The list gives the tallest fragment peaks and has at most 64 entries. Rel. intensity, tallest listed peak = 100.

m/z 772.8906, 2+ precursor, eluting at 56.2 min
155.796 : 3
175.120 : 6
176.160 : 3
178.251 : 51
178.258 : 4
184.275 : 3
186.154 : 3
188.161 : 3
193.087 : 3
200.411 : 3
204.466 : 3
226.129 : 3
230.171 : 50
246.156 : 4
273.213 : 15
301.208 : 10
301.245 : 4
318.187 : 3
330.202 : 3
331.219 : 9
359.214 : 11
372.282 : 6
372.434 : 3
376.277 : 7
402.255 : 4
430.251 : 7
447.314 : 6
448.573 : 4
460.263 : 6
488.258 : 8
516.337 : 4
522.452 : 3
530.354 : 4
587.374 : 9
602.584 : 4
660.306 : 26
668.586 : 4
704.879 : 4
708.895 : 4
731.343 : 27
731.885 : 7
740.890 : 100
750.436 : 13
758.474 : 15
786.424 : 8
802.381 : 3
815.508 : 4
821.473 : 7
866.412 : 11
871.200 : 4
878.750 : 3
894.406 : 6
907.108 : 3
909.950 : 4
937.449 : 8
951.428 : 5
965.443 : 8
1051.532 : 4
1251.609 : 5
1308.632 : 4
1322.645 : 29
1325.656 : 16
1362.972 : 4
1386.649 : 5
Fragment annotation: {"cleaved tag": 230.171, "a1": 331.219, "b1": 359.214, "y2": 447.314, "a2": 460.263, "b2": 488.258, "y3-CH4SO": 530.354, "y4-CH4SO": 587.374, "b4": 660.306, "b5": 731.343, "prec-CH4SO++": 740.890, "y5-CH4SO": 750.436, "y6-CH4SO": 821.473, "a6": 866.412, "b6": 894.406, "b7": 951.428}
Putative IDs:
* (+229.16)-EEGDAYGM(+15.99)K(+229.16)A: 0.99
Modified residues: a TMT 6/10/11-plex tag on the N-terminus, oxidation on M8 and a TMT 6/10/11-plex tag on K9; Calculated monoisotopic mass: 1543.7594 Da; Explained intensity: 49%; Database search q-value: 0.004; Taxon: Desulfitobacterium hafniense; Precursor neutral mass: 1543.767 Da; Specificity: one end was not made by the enzyme; Order not shown by the fragments: G3-D4, K9-A10

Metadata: The origin of the sample is Desulfitobacterium hafniense DCB-2. Sample details: strain: DCB-2; material: cells; extract: OFF-Gel peptide fraction; fraction: 01. The proteins had been digested by trypsin. The instrument was Orbitrap Fusion Lumos, and the fragmentation method was HCD.